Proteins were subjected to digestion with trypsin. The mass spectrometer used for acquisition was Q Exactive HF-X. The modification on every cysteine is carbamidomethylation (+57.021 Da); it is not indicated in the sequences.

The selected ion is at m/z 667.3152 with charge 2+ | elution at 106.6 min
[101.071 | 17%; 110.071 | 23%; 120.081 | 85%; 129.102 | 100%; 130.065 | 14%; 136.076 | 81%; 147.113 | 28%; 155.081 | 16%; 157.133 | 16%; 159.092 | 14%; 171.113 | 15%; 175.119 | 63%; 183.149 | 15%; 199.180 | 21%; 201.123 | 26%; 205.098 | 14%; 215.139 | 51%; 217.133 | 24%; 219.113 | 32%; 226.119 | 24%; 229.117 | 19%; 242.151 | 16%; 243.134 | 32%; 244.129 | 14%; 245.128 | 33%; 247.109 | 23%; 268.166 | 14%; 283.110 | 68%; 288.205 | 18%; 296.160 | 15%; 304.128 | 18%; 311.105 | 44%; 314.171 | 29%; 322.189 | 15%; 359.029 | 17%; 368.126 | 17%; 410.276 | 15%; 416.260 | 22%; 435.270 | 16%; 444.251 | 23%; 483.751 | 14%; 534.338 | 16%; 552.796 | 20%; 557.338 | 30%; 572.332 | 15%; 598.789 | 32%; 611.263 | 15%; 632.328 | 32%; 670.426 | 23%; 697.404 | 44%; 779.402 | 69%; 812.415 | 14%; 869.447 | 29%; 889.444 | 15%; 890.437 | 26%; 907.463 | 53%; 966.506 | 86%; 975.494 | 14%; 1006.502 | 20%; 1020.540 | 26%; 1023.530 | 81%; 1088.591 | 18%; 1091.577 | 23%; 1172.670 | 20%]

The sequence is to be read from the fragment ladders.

Since the precursor at m/z 667.3152 has charge 2+, its neutral mass is 1332.616 Da.

Reading the y ions from the C-terminus, with water plus a proton (19.018) as the start:
y1 175.119: +156.101 = R
y2 322.189: +147.070 = F
y3 435.270: +113.081 = L/I
y4 534.338: +99.068 = V
y5 697.404: +163.066 = Y
y6 812.415: +115.011 = D
y7 869.447: +57.032 = G
y8 966.506: +97.059 = P
y9 1023.530: +57.024 = G
Remaining mass between the last y ion and MH+: 310.09 = a mass that would fit M(+15.99) + Y

b series, read from the N-terminus, starting from a proton (1.007):
b2 311.105: +310.098 = a mass that would fit M(+15.99) + Y
b3 368.126: +57.021 = G

Together the steps give {310.098}GPGDYVLFR, with each open stretch written as its mass. Mass does not tell L from I, so L stands for either.

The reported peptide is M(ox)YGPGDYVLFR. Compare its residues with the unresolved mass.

310.098: M(ox)Y, 310.099 by calculation
Calculated mass 1332.617 Da; observed 1332.616 Da.

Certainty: 0.99
Identified fragments: 120.081 (imm(F)), 136.076 (imm(Y)), 175.119 (y1), 247.109 (b2-64), 283.110 (a2), 304.128 (b3-64), 311.105 (b2), 322.189 (y2), 368.126 (b3), 435.270 (y3), 483.751 (y8^2), 534.338 (y4), 697.404 (y5), 812.415 (y6), 869.447 (y7), 966.506 (y8), 1006.502 (y9-17), 1023.530 (y9)
Further peaks fit a co-eluting peptide: ELALQFSEIGAR/2 at m/z 667.36, with 243.134 (b2), 314.171 (b3), 416.260 (y4), 779.402 (y7), 907.463 (y8), 1020.540 (y9), 1091.577 (y10)